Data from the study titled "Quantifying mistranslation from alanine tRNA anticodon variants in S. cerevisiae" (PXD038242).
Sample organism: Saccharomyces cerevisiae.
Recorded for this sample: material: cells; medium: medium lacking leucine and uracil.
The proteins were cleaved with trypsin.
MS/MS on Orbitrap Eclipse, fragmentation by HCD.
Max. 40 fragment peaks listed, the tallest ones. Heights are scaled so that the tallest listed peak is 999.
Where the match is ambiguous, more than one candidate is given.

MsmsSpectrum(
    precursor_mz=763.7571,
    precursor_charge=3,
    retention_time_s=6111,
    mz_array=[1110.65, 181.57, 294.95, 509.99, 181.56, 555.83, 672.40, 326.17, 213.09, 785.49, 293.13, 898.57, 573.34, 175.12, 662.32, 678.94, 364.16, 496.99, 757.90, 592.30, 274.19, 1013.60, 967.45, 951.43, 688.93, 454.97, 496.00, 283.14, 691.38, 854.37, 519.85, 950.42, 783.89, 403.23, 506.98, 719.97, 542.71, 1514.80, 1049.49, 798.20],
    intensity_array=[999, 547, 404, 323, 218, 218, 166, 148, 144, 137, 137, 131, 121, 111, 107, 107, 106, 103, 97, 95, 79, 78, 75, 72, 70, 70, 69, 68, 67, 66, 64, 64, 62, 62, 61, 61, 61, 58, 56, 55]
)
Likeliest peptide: YFQDNSVLVIPDLLVK(+42.01)EVR, probability 99%
PTMs: acetylation on K16; Theoretical neutral mass: 2288.2416 Da; Error: +3.4 ppm; Explained intensity: 51%; Bond coverage: 11 of 18; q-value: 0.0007; Protein: Protein ECM9 (ECM9, Q02202); Position in protein: 111-129; Observed mass: 2288.249 Da; Order not fixed by the main ion series: Y1-V7, V9-I10
Explained peaks: {"y1": 175.12, "internal PD": 213.09, "y2": 274.19, "a2": 283.14, "b2-H2O": 293.13, "internal IPD": 326.17, "y3": 403.23, "y9 2+": 555.83, "y4": 573.34, "y5": 672.40, "y6": 785.49, "b7": 854.37, "y7": 898.57, "b8-NH3": 950.42, "b8-NH3 isotope": 951.43, "b8": 967.45, "y8": 1013.60, "b9-NH3": 1049.49, "y9": 1110.65}